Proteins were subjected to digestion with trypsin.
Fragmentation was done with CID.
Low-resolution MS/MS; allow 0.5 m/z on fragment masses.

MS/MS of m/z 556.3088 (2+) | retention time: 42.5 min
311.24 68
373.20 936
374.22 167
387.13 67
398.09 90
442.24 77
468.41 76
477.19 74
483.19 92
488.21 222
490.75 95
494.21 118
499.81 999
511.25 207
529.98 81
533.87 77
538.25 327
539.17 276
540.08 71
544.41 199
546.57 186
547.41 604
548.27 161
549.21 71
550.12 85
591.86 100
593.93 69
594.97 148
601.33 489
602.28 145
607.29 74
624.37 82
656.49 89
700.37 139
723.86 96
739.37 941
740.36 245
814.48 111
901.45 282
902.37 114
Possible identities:
1. LPSNVLDPTR: secure
Molecular formula: C48H82N14O16; Theoretical neutral mass: 1110.6033 Da; Mass error: -0.2 ppm
Fragment ions:
373.20 → y3
374.22 → y3 M+1
442.24 → y8-H2O++
488.21 → y4
494.21 → b5-NH3
499.81 → y9++
511.25 → b5
547.41 → prec-H2O++
601.33 → y5
602.28 → y5 M+1
607.29 → b6-NH3
624.37 → b6
700.37 → y6
739.37 → b7
740.36 → b7 M+1
814.48 → y7
901.45 → y8
902.37 → y8 M+1